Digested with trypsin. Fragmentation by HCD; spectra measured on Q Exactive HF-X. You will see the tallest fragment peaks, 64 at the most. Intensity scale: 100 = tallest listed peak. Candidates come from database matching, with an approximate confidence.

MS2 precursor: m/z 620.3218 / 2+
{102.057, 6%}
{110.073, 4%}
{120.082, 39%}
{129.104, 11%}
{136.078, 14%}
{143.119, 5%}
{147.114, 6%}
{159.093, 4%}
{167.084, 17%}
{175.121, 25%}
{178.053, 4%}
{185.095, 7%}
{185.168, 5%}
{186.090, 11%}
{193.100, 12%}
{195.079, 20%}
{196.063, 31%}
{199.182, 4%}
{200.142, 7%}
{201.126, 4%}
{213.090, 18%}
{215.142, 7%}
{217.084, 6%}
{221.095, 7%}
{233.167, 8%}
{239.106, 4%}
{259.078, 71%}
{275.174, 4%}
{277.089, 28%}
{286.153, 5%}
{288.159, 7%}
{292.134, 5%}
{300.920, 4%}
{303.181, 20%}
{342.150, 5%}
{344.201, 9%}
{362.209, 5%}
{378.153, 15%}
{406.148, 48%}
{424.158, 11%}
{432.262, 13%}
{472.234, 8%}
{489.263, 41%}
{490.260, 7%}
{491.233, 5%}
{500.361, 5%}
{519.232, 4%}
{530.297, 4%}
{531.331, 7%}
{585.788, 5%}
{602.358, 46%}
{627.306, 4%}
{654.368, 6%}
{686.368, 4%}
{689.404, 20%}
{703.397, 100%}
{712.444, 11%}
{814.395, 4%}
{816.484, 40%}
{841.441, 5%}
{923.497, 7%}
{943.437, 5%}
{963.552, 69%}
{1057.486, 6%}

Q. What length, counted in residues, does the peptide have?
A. 9 residues long.

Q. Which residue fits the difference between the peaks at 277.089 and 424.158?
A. The match is phenylalanine (F): gap 147.069, residue mass 147.068.

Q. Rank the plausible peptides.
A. EM(ox)FLTLWQR [99%]

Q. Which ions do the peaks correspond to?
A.
175.121  y(1)
303.181  y(2)
489.263  y(3)
703.397  y(5)
816.484  y(6)
963.552  y(7)
277.089  b(2)
424.158  b(3)
286.153  y(2)-NH3
472.234  y(3)-NH3
686.368  y(5)-NH3
213.090  b(2)-CH4SO
259.078  b(2)-H2O
406.148  b(3)-H2O
519.232  b(4)-H2O
102.057  a(1)
215.142  internal LT
120.082  imm F
159.093  imm W

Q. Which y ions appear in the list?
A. y1, y2, y3, y5, y6 and y7.